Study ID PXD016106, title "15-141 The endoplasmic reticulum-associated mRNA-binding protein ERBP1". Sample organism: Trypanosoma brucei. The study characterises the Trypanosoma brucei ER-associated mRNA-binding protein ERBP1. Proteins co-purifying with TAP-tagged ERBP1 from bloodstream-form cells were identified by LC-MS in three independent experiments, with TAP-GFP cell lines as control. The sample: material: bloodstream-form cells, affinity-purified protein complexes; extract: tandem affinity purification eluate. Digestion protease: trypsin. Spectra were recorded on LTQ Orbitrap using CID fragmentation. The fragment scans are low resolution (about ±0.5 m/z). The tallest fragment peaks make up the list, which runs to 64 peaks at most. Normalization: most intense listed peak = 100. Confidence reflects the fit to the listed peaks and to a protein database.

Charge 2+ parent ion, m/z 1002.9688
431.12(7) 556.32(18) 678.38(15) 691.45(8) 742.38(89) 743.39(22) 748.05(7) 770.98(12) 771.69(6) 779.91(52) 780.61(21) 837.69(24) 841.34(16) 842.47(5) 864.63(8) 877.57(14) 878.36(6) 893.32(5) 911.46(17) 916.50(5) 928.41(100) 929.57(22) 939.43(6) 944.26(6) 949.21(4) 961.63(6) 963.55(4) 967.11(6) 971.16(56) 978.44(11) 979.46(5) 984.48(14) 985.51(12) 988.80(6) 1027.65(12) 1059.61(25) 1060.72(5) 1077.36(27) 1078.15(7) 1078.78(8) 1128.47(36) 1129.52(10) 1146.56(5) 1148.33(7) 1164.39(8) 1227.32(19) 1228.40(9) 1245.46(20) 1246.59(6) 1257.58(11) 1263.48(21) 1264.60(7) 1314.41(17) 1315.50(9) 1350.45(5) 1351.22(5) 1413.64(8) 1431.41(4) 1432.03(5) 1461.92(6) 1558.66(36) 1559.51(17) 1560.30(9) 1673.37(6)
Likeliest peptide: ALFDPFGETVSVSVM(ox)M(ox)DK
Confidence: very strong, 99%
Error: +0.5 ppm
Bond coverage: 11 of 17
Protein: Polyadenylate-binding protein (Tb09.211.2150, Q38DU2)
Protein positions: 306-323
Species: Trypanosoma brucei
Marked peaks:
y4	556.32
y6	742.38
y7	841.34
y8	928.41
y9	1027.65
y10	1128.47
y11	1257.58
y12	1314.41
y14	1558.66
y14 2+	779.91
y15 2+	837.69
b6	691.45
b8	877.57
b9	978.44
b10	1077.36
b11	1164.39
b12	1263.48
b13	1350.45
y14-H2O 2+	770.98
b10-H2O	1059.61
b11-H2O	1146.56
b12-H2O	1245.46
y6 13C	743.39
y7 13C	842.47
y8 13C	929.57
b9 13C	979.46
b10-H2O 13C	1060.72
y10 13C	1129.52
b12-H2O 13C	1246.59
b12 13C	1264.60
y12 13C	1315.50
y14 13C	1559.51